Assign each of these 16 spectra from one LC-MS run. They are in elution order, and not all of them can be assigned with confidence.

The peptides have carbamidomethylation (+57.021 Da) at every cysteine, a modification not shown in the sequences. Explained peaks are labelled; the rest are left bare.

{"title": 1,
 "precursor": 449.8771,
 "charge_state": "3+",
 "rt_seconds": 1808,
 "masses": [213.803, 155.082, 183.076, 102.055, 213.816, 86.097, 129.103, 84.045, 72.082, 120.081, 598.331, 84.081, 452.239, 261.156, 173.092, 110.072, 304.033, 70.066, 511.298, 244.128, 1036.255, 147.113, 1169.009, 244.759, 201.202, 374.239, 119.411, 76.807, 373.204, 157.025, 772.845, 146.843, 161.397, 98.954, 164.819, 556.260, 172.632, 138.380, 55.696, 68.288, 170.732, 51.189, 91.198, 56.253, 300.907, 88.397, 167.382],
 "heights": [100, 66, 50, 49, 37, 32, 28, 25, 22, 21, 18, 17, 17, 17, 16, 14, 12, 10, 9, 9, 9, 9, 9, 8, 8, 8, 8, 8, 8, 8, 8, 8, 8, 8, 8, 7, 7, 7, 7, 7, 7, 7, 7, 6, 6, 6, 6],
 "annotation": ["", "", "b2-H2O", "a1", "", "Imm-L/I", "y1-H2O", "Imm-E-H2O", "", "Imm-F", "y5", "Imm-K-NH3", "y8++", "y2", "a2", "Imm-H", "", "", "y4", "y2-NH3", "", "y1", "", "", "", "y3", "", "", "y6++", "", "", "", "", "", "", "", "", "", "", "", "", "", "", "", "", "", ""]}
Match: EAEDGTFSHINK
Estimated probability: 99%
Mods: none
Precursor error: -0.6 ppm

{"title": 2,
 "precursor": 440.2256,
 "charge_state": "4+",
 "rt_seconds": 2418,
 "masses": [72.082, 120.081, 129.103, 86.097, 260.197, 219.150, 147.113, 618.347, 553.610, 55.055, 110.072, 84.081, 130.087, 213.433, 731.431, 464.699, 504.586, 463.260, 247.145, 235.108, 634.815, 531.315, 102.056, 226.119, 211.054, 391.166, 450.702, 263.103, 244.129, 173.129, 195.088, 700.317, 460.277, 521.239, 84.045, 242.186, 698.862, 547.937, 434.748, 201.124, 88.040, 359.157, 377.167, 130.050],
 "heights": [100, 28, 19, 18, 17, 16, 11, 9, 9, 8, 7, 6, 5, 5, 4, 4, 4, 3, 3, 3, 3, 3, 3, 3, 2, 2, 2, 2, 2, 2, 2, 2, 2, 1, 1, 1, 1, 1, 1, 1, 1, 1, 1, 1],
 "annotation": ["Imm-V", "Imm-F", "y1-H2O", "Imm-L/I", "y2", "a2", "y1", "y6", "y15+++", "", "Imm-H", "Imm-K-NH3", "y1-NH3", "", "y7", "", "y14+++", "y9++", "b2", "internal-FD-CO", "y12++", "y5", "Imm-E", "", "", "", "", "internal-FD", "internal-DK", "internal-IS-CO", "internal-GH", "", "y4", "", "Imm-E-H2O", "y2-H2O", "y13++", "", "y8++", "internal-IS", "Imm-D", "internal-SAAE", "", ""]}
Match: VFDKNNDGHISAAELK
Estimated probability: 99%
Mods: none
Precursor error: -0.6 ppm

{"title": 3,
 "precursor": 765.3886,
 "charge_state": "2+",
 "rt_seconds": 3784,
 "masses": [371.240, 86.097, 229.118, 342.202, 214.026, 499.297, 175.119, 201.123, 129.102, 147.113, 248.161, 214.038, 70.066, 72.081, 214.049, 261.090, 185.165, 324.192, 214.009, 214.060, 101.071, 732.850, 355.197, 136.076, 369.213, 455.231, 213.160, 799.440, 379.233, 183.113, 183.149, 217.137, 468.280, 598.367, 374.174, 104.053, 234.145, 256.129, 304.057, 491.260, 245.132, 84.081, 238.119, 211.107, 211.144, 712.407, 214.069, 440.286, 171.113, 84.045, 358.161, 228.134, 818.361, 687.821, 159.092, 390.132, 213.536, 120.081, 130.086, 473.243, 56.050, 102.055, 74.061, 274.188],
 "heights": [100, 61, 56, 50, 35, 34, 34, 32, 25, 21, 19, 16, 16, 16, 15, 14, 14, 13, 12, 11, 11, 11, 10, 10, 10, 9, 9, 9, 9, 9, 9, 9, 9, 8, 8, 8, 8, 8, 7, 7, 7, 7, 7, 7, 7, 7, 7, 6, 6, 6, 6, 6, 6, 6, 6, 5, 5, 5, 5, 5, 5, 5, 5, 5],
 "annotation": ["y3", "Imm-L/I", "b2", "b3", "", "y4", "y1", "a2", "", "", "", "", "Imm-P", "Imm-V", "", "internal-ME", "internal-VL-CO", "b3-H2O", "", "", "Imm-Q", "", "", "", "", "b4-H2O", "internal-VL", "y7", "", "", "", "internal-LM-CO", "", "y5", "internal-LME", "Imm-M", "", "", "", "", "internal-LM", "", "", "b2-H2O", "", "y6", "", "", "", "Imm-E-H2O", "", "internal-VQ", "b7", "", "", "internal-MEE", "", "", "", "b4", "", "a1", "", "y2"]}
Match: EVLMEESNVQPVR
Estimated probability: 99%
Mods: none
Precursor error: +4.6 ppm

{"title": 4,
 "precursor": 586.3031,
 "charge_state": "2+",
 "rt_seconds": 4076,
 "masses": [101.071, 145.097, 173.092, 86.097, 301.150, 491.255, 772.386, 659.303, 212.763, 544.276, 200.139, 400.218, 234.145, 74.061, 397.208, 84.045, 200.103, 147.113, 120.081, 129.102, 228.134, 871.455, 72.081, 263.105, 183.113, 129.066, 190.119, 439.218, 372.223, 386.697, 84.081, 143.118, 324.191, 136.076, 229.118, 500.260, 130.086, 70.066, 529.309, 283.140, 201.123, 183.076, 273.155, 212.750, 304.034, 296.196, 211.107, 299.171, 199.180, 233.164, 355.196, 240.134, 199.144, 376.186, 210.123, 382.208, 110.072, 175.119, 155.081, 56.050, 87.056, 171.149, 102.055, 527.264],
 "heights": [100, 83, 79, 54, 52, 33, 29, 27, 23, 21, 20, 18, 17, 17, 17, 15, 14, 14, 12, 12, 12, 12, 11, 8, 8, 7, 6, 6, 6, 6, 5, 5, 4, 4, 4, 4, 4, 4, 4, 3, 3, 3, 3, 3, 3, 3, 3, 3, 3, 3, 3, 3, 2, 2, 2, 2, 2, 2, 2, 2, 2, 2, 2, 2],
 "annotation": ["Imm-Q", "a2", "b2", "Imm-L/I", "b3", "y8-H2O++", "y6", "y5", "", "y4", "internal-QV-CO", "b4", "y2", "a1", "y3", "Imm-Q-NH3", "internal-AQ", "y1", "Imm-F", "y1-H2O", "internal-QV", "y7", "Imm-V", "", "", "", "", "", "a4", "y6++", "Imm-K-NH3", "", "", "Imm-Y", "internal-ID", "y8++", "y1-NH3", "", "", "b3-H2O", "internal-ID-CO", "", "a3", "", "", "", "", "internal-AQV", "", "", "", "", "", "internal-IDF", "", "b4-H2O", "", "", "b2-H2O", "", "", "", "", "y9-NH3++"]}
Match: TAQVIDFYSK
Estimated probability: 99%
Mods: none
Precursor error: -0.4 ppm

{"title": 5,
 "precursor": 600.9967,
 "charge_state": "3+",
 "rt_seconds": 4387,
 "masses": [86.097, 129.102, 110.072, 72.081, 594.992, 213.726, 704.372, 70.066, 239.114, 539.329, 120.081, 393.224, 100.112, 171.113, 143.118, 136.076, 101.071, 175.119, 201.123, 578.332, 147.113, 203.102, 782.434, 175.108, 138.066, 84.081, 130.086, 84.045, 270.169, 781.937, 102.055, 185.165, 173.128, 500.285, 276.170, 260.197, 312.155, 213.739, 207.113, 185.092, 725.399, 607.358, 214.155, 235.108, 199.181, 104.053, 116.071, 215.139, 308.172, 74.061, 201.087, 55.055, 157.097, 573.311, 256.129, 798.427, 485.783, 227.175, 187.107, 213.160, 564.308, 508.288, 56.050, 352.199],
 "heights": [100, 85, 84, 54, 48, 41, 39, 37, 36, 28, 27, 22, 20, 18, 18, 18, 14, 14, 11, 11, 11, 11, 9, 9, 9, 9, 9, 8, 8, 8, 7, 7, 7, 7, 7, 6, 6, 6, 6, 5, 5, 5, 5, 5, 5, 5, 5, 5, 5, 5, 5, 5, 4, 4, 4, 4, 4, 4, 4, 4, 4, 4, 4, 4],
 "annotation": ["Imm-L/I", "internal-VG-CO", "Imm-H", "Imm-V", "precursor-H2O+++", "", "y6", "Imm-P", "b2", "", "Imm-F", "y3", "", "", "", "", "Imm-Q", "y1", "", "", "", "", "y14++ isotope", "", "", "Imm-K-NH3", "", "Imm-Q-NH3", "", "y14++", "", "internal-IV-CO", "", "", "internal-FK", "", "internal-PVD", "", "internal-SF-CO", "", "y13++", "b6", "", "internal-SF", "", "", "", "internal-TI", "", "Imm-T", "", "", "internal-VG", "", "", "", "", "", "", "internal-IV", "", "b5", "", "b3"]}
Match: HTIVGVQSFKPVDFAR
Estimated probability: 90%
Mods: none
Precursor error: +0.0 ppm

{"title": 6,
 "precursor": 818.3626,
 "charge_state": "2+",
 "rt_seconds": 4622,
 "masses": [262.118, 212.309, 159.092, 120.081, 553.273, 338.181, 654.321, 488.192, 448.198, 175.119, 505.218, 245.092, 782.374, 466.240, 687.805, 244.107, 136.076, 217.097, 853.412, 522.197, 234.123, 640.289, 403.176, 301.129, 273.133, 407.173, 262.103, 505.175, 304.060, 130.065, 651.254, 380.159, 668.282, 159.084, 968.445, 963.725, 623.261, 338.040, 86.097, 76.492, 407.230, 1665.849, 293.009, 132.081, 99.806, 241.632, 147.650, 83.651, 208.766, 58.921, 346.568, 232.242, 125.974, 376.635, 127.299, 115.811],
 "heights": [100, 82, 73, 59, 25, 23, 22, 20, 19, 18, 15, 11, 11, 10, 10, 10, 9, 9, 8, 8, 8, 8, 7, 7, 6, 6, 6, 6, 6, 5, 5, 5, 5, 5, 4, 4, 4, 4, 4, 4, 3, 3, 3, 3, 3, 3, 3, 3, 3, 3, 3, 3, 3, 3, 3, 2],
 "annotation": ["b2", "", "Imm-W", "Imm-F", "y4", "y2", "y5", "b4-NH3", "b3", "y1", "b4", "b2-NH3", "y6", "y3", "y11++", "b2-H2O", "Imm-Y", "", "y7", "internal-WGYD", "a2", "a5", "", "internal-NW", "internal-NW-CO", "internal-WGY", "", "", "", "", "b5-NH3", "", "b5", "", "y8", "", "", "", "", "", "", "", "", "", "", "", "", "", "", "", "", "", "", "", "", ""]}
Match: FNWGYDAQTSQYR
Estimated probability: 99%
Mods: none
Precursor error: -0.4 ppm

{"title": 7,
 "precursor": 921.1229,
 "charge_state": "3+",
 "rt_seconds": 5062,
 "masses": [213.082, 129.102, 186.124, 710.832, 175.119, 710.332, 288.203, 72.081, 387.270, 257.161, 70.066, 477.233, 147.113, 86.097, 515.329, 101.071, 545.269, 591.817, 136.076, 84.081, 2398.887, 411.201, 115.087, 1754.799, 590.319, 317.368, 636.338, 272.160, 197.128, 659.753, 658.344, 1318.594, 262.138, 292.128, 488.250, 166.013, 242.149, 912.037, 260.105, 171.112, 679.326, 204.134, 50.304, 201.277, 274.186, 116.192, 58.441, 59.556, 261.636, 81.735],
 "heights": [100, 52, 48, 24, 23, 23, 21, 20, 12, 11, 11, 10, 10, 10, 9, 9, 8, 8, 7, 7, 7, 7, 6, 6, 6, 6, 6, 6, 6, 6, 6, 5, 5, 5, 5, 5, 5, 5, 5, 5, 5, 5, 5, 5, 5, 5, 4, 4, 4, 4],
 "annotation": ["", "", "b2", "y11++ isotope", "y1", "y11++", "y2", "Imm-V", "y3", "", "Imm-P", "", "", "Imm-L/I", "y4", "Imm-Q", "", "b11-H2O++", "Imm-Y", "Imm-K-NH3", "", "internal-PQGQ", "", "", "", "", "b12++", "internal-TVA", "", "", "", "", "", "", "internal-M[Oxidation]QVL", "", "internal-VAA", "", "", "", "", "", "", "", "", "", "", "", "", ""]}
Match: GKPQGQYQLTVAAPCGWEQM[Oxidation]QVLR
Estimated probability: 90%
Mods: oxidation on M20
Precursor error: -0.3 ppm

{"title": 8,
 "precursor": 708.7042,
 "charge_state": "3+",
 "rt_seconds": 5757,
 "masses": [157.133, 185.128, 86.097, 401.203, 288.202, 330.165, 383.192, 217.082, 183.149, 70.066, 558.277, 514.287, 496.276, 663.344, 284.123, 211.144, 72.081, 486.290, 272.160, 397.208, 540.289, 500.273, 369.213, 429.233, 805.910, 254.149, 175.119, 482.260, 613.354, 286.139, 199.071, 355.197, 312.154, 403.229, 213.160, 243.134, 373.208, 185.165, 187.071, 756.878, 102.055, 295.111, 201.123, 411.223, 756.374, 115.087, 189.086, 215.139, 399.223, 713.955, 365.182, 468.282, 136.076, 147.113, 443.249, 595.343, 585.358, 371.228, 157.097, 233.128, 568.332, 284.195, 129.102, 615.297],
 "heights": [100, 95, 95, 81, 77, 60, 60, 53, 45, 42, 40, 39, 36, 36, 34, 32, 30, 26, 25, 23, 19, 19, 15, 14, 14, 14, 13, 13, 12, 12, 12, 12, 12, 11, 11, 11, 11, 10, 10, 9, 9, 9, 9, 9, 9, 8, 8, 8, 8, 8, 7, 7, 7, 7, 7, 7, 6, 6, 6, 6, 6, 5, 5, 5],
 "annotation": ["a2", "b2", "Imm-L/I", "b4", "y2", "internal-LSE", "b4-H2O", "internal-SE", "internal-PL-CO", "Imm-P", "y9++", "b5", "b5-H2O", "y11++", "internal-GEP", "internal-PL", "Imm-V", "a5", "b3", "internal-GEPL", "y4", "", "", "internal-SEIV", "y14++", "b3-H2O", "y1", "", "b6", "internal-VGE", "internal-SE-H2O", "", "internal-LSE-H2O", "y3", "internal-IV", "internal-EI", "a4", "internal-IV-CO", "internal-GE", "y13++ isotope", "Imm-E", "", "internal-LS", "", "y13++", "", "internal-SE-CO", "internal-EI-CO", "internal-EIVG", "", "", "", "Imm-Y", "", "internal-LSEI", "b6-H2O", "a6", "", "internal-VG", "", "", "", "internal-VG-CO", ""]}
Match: ALSEIVGEPLPYDTVHDLR
Estimated probability: 99%
Mods: none
Precursor error: +0.4 ppm

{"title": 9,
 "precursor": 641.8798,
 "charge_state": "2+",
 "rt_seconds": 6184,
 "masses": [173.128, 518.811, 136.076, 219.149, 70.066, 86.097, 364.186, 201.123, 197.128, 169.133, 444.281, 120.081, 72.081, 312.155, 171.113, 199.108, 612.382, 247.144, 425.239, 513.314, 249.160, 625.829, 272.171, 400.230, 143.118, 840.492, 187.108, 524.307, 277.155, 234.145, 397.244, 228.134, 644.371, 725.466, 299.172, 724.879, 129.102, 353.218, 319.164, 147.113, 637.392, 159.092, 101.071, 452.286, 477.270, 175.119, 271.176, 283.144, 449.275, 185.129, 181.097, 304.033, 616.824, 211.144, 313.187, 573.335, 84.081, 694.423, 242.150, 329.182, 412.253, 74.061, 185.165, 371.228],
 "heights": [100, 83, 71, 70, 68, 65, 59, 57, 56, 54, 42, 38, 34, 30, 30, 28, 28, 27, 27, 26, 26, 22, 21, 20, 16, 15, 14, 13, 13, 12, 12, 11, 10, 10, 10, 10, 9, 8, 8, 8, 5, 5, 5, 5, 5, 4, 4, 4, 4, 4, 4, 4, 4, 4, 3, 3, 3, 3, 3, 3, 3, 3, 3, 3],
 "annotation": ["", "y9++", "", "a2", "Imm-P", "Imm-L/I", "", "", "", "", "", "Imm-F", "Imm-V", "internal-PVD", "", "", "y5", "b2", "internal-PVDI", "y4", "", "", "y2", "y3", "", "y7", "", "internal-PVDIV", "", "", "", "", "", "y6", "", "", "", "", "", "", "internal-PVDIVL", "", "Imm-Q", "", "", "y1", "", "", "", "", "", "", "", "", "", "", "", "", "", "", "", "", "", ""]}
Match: FVPVDIVLQPR
Estimated probability: 99%
Mods: none
Precursor error: +0.4 ppm
Another precursor seems to contribute: AVGALNIADAVLR (2+, m/z 641.88): 171.113 is b2 | 228.134 is b3 | 299.172 is b4 | 412.253 is b5 | 573.335 is y5 | 644.371 is y6

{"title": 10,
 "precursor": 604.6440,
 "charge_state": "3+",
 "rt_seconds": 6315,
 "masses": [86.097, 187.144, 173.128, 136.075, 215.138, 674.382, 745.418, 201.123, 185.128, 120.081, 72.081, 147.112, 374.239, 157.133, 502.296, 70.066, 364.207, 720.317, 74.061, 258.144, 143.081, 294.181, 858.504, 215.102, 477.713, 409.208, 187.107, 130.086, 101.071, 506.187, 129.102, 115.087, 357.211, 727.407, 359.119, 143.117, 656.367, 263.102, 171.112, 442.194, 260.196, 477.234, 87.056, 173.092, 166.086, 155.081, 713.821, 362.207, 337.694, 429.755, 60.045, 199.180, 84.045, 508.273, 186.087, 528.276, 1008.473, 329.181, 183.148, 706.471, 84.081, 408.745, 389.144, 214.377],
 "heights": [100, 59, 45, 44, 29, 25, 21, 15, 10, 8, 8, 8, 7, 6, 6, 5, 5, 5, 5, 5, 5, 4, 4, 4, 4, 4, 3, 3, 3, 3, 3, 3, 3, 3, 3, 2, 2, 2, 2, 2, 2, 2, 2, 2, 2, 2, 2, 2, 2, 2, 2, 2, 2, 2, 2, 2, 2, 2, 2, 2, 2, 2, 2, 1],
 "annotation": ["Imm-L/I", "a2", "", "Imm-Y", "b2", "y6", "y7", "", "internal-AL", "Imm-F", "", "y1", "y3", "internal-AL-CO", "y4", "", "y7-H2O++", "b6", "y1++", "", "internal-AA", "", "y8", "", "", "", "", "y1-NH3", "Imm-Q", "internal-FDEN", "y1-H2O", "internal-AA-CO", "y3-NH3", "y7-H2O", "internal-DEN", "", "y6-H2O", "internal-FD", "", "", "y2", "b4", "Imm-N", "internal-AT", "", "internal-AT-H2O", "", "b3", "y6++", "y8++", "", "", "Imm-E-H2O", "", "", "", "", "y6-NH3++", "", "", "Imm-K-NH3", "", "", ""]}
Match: TLFDENYALAATQNLK
Estimated probability: 99%
Mods: none
Precursor error: +0.0 ppm
Another precursor seems to contribute: SLGADAWVDFK (2+, m/z 604.80): 201.123 is b2 | 258.144 is b3 | 294.181 is y2 | 409.208 is y3 | 508.273 is y4 | 1008.473 is y9

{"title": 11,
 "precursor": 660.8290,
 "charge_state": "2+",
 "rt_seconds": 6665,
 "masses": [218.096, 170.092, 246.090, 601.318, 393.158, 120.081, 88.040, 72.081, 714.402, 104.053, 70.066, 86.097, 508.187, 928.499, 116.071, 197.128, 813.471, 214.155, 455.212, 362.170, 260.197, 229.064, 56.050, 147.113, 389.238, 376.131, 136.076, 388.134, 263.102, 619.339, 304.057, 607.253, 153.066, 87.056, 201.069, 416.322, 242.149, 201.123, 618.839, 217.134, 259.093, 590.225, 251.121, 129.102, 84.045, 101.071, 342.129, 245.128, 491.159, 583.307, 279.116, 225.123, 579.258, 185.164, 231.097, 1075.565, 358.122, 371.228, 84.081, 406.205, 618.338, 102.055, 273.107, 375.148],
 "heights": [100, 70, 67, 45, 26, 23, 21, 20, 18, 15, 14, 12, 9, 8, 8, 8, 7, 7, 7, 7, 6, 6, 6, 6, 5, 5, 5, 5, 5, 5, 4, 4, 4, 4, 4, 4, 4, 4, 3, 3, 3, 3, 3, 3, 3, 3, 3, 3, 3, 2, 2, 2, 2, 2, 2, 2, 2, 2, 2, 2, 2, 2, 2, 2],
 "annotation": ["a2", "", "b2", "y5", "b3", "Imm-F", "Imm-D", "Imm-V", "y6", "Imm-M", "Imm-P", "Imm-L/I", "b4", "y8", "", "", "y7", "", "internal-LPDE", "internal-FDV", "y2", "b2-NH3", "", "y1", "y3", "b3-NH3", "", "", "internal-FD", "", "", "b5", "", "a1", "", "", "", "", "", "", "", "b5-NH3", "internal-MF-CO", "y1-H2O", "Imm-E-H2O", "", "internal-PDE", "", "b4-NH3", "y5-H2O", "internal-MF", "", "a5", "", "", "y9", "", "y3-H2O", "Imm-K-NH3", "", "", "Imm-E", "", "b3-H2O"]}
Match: NMFDVLPDELK
Estimated probability: 99%
Mods: none
Precursor error: +0.2 ppm

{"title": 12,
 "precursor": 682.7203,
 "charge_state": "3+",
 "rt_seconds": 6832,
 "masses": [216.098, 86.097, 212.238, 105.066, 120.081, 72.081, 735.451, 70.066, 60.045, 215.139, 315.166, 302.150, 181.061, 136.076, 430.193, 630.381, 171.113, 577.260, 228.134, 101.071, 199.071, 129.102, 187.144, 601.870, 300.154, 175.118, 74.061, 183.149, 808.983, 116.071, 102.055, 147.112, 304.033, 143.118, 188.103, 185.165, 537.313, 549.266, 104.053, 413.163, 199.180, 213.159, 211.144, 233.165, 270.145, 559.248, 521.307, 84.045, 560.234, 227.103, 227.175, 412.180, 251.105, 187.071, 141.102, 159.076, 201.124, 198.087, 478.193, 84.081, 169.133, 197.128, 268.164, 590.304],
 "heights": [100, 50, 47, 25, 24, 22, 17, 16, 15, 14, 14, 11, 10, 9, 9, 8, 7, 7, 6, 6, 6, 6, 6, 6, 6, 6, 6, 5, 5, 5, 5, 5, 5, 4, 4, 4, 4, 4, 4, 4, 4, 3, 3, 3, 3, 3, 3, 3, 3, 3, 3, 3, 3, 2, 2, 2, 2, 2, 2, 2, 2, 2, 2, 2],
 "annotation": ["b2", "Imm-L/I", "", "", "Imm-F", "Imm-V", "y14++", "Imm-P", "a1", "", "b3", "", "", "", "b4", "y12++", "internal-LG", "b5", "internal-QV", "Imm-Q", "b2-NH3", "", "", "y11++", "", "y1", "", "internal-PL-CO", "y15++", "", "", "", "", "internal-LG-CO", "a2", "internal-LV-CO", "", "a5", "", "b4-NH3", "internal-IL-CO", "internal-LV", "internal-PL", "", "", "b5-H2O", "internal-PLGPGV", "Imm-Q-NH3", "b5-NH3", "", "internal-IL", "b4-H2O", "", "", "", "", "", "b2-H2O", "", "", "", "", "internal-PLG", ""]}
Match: SQVDFPLGPGVALHQILVR
Estimated probability: 90%
Mods: none
Precursor error: -1.5 ppm

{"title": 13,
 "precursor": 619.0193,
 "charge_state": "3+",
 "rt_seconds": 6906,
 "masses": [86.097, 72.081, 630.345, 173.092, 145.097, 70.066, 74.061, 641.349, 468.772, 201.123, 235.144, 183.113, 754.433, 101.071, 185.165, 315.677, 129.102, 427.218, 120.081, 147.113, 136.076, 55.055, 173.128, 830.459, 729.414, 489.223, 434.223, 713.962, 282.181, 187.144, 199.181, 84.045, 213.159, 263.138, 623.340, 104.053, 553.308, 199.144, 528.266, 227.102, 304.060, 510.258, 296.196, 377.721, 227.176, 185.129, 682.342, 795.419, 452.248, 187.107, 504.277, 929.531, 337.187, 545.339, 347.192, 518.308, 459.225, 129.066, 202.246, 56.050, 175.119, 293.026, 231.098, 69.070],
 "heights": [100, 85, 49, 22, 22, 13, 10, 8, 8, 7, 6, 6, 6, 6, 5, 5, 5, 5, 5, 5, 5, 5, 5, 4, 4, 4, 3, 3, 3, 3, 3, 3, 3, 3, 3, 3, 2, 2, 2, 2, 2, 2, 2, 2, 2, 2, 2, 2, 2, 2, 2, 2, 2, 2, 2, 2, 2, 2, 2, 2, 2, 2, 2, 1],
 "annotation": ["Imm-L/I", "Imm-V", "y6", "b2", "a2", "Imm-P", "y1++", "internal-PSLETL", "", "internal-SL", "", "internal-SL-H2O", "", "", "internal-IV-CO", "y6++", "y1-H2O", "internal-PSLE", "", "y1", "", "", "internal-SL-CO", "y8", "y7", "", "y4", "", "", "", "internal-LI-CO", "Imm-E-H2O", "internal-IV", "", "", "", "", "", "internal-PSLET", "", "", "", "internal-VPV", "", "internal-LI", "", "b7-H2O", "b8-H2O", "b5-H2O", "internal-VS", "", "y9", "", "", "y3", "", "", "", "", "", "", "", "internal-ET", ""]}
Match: TAPSLETLIVTVPVSAEK
Estimated probability: 90%
Mods: none
Precursor error: +0.6 ppm

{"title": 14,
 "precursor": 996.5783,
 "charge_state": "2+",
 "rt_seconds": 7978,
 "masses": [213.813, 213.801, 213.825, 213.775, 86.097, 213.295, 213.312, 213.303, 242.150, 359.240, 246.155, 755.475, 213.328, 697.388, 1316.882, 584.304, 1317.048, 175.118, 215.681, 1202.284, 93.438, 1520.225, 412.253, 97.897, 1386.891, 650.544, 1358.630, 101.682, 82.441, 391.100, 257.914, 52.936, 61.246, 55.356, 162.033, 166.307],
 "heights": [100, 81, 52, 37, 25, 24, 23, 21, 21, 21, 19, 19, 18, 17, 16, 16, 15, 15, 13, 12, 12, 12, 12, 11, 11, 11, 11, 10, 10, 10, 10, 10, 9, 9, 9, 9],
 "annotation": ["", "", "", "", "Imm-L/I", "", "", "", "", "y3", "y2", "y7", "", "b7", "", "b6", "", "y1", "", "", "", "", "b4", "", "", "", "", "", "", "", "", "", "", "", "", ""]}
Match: VAIQGDILGLQEPLSVLAR
Estimated probability: 90%
Mods: none
Precursor error: +0.3 ppm

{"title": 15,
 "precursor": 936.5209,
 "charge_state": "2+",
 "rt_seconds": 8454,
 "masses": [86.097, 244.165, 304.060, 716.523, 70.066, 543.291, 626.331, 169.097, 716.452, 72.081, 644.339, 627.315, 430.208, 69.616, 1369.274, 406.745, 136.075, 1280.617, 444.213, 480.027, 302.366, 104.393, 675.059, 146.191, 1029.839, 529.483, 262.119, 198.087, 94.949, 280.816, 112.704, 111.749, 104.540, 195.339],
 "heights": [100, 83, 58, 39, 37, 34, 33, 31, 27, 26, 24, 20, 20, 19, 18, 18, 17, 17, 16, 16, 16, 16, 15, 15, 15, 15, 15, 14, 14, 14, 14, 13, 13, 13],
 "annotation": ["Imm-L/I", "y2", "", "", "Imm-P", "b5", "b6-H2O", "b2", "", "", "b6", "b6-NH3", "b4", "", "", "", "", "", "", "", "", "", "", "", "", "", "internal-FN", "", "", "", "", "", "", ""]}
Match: APFNLTPFAITLNDIPK
Estimated probability: 90%
Mods: none
Precursor error: +4.3 ppm

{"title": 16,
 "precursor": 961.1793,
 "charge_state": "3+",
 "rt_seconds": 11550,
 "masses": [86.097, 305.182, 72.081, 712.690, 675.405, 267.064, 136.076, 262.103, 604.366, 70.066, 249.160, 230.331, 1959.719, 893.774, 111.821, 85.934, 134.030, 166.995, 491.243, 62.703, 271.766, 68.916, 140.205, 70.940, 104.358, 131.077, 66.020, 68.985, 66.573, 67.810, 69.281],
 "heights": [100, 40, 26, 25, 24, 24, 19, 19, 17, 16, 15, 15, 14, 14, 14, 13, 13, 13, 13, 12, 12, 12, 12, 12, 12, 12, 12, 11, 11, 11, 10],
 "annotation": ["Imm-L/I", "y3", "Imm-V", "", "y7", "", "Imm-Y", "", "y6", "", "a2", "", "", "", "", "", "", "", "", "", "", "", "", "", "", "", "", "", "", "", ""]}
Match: IYLATSDSYSHSLAEALASLLASIVSAK
Estimated probability: 60%

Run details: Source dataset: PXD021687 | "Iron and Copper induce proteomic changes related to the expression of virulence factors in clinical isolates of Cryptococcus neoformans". Organism(s): Cryptococcus neoformans VNI. Digest: trypsin. Source instrument: Q Exactive HF.